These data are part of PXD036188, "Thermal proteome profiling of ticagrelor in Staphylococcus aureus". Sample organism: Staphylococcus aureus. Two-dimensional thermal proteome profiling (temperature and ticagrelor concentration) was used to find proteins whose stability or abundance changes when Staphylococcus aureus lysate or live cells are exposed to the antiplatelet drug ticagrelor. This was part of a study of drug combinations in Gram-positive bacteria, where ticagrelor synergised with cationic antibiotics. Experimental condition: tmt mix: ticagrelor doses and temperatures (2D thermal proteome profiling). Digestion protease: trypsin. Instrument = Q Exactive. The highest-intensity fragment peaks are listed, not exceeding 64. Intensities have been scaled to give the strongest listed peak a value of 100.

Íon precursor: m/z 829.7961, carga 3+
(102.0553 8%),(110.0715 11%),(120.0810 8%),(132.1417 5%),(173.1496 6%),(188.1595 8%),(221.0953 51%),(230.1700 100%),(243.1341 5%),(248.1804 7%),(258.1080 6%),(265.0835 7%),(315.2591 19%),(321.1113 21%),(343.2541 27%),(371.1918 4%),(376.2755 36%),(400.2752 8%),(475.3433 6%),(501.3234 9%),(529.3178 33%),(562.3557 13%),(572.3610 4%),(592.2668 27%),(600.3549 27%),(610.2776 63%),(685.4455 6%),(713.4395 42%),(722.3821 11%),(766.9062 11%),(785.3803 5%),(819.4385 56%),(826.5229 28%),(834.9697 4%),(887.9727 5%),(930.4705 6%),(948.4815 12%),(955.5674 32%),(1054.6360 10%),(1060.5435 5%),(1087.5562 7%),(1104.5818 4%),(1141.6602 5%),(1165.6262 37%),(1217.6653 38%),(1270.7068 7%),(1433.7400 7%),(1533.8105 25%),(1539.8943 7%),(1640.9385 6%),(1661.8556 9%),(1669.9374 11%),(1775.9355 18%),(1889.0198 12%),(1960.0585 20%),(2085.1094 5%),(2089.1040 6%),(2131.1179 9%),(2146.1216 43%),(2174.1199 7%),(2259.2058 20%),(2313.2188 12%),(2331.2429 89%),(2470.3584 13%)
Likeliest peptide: [TMT6plex]-LGEALIEVSEIREPC[Carbamidomethyl]WK[TMT6plex] (confidence 99%)
Modifications: a TMT 6/10/11-plex tag on the N-terminus, carbamidomethylation on C15 and a TMT 6/10/11-plex tag on K17; Molecular formula: C106[13C]8H185N25[15N]2O32S; Error: +2.2 ppm; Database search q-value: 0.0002; Measured neutral mass: 2486.366 Da
Fragment annotation:
  102.0553 immonium E
  230.1700 whole tag
  243.1341 int(IE)
  258.1080 int(GEA)
  315.2591 a1
  343.2541 b1
  371.1918 int(GEAL)
  376.2755 y1
  400.2752 b2
  501.3234 a3
  529.3178 b3
  562.3557 y2
  572.3610 a4
  600.3549 b4
  685.4455 a5
  713.4395 b5
  722.3821 y3
  766.9062 y10(2+)
  819.4385 y4
  826.5229 b6
  834.9697 b13(2+)
  887.9727 y12(2+)
  930.4705 y5-H2O
  948.4815 y5
  955.5674 b7
  1054.6360 b8
  1087.5562 y6-NH3
  1104.5818 y6
  1141.6602 b9
  1217.6653 y7
  1270.7068 b10
  1433.7400 y9
  1539.8943 b12
  1661.8556 y11